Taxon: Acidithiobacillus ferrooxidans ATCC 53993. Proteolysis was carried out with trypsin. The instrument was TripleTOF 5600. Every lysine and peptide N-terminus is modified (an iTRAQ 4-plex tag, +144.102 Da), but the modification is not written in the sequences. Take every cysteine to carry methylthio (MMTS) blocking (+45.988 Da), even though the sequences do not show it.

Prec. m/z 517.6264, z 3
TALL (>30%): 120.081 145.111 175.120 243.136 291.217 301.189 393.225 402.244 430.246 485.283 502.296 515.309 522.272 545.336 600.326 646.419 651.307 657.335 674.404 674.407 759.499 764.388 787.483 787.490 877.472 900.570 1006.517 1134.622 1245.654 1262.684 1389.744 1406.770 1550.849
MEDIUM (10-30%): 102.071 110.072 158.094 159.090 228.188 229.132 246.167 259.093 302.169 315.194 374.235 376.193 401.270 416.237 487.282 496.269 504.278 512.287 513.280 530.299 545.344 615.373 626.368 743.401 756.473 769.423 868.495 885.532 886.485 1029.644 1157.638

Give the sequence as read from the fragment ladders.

Precursor m/z 517.6264, charge 3+, neutral mass 1549.857 Da.

The y series is read from the C-terminus and starts from water plus a proton (19.018):
y1 175.120: +156.102 = R
y3 393.225: +218.105 = tentatively A + F, order unknown
y4 522.272: +129.047 = E
y5 651.307: +129.035 = E
y6 764.388: +113.081 = L/I
y7 877.472: +113.084 = L/I
y8 1006.517: +129.045 = E
Delta (MH+ - last y): 544.35 = tentatively K(+144.10) + Q, after taking off the terminal +144.10, order unknown

b series, N-terminal residue first, counted from a proton (1.007):
b ion 674.407: +673.400 = an unread stretch
b ion 787.490: +113.083 = L/I
b ion 900.570: +113.080 = L/I

Combined: {544.35}ELLEE{218.105}R. These steps give only the mass of each gap. Mass does not tell L from I, so L stands for either.

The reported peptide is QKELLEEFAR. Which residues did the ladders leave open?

Gap 544.35 -> [+144.1021]-QK[+144.1021] (544.358)
Gap 218.105 -> FA (218.106)
Total: 1549.871 Da calculated, 1549.857 Da from the precursor.

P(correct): 0.99
Marked peaks: 120.081 imm F, 158.094 y1-NH3, 175.120 y1, 229.132 y2-NH3, 376.193 y3-NH3, 393.225 y3, 515.309 b6++, 522.272 y4, 646.419 a3, 651.307 y5, 674.407 b3, 759.499 a4, 764.388 y6, 787.490 b4, 877.472 y7, 900.570 b5, 1006.517 y8